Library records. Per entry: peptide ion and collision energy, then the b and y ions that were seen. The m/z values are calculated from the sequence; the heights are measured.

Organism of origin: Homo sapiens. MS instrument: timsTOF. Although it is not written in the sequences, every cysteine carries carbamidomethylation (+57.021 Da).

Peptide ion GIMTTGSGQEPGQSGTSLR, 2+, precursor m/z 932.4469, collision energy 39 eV
'375.235': 619 <y3>
'504.249': 407 <b5>
'533.304': 271 <y5>
'561.270': 475 <b6>
'620.336': 288 <y6>
'648.302': 483 <b7>
'705.324': 381 <b8>
'748.395': 305 <y7>
'833.382': 1000 <b9>
'902.469': 373 <y9>
'962.425': 466 <b10>
'1031.512': 704 <y10>
'1159.570': 356 <y11>
'1216.592': 229 <y12>
'1244.558': 542 <b13>
'1303.624': 305 <y13>
'1360.645': 313 <y14>
'1461.693': 280 <y15>
'1489.659': 313 <b16>
'1562.740': 390 <y16>

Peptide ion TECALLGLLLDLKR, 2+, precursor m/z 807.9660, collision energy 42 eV
'231.098': 359 <b2>
'303.214': 468 <y2>
'391.128': 613 <b3>
'416.298': 647 <y3>
'462.165': 468 <b4>
'531.325': 675 <y4>
'575.249': 486 <b5>
'644.409': 245 <y5>
'688.333': 226 <b6>
'745.355': 554 <b7>
'757.493': 272 <y6>
'858.439': 421 <b8>
'870.577': 486 <y7>
'927.599': 1000 <y8>
'971.523': 245 <b9>
'1040.683': 926 <y9>
'1084.607': 121 <b10>
'1153.767': 381 <y10>
'1224.804': 130 <y11>
'1384.834': 167 <y12>

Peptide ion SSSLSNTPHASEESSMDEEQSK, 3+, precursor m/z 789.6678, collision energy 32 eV
'262.103': 437 <b3>
'375.187': 236 <b4>
'735.316': 345 <y6>
'816.844': 1000 <b16++>
'866.356': 167 <y7>
'896.371': 333 <y16++>
'953.388': 385 <y8>
'953.392': 891 <y17++>
'996.908': 489 <y18++>
'1053.450': 535 <y19++>
'1067.429': 299 <b20++>

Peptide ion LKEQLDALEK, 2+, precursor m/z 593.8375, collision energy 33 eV
'242.186': 503 <b2>
'276.155': 671 <y2>
'371.229': 534 <b3>
'389.239': 751 <y3>
'460.277': 311 <y4>
'499.287': 491 <b4>
'575.304': 1000 <y5>
'612.372': 193 <b5>
'688.388': 584 <y6>
'727.398': 242 <b6>
'798.436': 516 <b7>
'816.446': 571 <y7>
'911.520': 478 <b8>
'945.489': 416 <y8>
'1040.562': 404 <b9>
'1073.584': 441 <y9>

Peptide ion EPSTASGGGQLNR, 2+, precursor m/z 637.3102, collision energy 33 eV
'587.326': 880 <y5>
'644.347': 710 <y6>
'701.369': 570 <y7>
'788.401': 1000 <y8>
'859.438': 230 <y9>
'1047.518': 440 <y11>

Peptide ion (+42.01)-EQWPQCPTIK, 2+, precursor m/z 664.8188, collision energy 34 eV
'300.119': 406 <b2>
'458.297': 137 <y4>
'486.198': 198 <b3>
'618.328': 233 <y5>
'746.387': 246 <y6>
'843.439': 1000 <y7>
'1029.519': 116 <y8>

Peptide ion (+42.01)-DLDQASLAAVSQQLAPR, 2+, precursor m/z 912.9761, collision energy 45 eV
'272.172': 503 <y2>
'343.209': 564 <y3>
'386.156': 401 <b3>
'514.214': 898 <b4>
'584.352': 333 <y5>
'585.251': 524 <b5>
'672.284': 728 <b6>
'712.410': 510 <y6>
'785.368': 211 <b7>
'799.442': 197 <y7>
'856.405': 218 <b8>
'898.510': 510 <y8>
'927.442': 408 <b9>
'969.548': 211 <y9>
'1026.510': 224 <b10>
'1040.585': 653 <y10>
'1153.669': 1000 <y11>
'1240.701': 340 <y12>
'1311.738': 449 <y13>
'1439.797': 415 <y14>

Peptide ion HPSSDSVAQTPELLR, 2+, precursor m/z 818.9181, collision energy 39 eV
'235.119': 1000 <b2>
'409.183': 317 <b4>
'524.210': 981 <b5>
'627.382': 885 <y5>
'728.430': 827 <y6>
'781.348': 702 <b8>
'856.489': 789 <y7>
'927.526': 298 <y8>
'1010.454': 490 <b10>
'1026.594': 558 <y9>
'1113.626': 654 <y10>
'1402.717': 606 <y13>
'1499.770': 885 <y14>

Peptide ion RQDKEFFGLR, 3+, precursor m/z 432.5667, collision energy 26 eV
'285.167': 173 <b2>
'288.203': 123 <y2>
'320.184': 565 <y5++>
'329.169': 1000 <b5++>
'345.224': 331 <y3>
'400.194': 219 <b3>
'402.704': 492 <b6++>
'476.238': 369 <b7++>
'492.293': 516 <y4>
'528.289': 269 <b4>
'570.296': 539 <y9++>
'639.361': 481 <y5>
'657.331': 246 <b5>
'768.404': 219 <y6>
'804.400': 188 <b6>

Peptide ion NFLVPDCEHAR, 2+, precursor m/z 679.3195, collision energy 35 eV
'262.119': 1000 <b2>
'375.203': 587 <b3>
'474.271': 94 <b4>
'512.258': 271 <y4>
'571.324': 155 <b5>
'672.288': 180 <y5>
'787.315': 105 <y6>
'884.368': 543 <y7>
'983.436': 296 <y8>
'1096.520': 139 <y9>
'1112.483': 75 <b9>
'1183.520': 119 <b10>

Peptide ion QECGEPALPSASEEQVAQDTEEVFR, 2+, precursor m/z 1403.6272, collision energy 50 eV
'322.187': 1000 <y2>
'421.256': 378 <y3>
'604.203': 595 <b5>
'885.377': 504 <b8>
'1023.474': 324 <y8>
'1094.511': 478 <y9>
'1193.580': 865 <y10>
'1450.681': 351 <y12>